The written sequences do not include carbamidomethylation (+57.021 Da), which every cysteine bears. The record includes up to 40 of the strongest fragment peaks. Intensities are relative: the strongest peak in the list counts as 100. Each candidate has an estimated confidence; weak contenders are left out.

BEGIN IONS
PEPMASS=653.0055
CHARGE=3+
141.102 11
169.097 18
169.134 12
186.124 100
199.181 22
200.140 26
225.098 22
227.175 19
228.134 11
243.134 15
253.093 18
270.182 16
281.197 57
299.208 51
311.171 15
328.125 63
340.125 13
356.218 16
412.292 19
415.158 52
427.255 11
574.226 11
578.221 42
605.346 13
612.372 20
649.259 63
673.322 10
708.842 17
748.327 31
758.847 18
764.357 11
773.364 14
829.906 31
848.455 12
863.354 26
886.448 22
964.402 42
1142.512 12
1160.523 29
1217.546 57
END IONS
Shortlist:
#1 GKLLEAKGPVTDVAYSHDG (prob. 0.99)
Modified residues: none
Calculated monoisotopic mass: 1955.9953 Da
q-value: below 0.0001
Species: Mus musculus
Annotation:
141.102  b3-H2O(2+)
169.097  b2-NH3
186.124  b2
199.181  internal LL-CO
200.140  internal AK
225.098  internal SH
227.175  internal LL
243.134  internal LE
253.093  internal HD
281.197  b3-H2O
299.208  b3
328.125  y3
340.125  internal SHD
356.218  internal LLE
412.292  b4
415.158  y4
427.255  internal LLEA
578.221  y5
605.346  b12(2+)
612.372  b6
649.259  y6
673.322  y13(2+)
708.842  y14(2+)
748.327  y7
764.357  y15-H2O(2+)
773.364  y15(2+)
829.906  y16(2+)
863.354  y8
886.448  y17(2+)
964.402  y9
1142.512  y11-H2O
1160.523  y11
1217.546  y12

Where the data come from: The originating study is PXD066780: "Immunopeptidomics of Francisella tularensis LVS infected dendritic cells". Digestion protocol: none (no protease). Source instrument: Q Exactive.